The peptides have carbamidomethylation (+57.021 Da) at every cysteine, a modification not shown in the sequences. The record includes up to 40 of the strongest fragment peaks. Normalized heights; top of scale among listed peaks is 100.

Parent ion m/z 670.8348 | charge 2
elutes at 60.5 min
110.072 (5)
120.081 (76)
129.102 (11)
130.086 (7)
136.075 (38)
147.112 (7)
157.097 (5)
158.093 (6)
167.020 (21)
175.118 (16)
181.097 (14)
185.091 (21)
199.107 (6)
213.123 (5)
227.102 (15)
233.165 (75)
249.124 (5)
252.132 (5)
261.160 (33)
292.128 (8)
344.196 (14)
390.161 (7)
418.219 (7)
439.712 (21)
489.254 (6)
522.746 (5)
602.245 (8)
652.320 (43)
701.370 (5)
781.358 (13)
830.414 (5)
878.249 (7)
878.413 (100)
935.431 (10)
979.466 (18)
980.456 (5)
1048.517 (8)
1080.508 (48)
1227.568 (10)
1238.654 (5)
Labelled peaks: y1 +R 175.12, y3 +GW 418.22, y4 +A 489.25, y5 +Y 652.32, y6 +E 781.36, y7 +P 878.41, y7 2+ 439.71, y8 +T 979.47, y9 +T 1080.51, y10 +F 1227.57, b2 +IF 261.16, b9 980.46, y1-NH3 158.09, b3-H2O 344.20, a2 233.17, internal TP-H2O 181.10, internal TP 199.11, internal PE 227.10, internal FT 249.12, internal YAG 292.13, F immonium 120.08, Y immonium 136.08
Peptide: IFTTPEYAGWR [almost certain]
PTMs: none; Molecular formula: C64H89N15O17; Share of listed intensity explained: 80%

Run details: The digest was prepared with trypsin. The peptide ions were fragmented by HCD; the mass spectrometer was Q Exactive.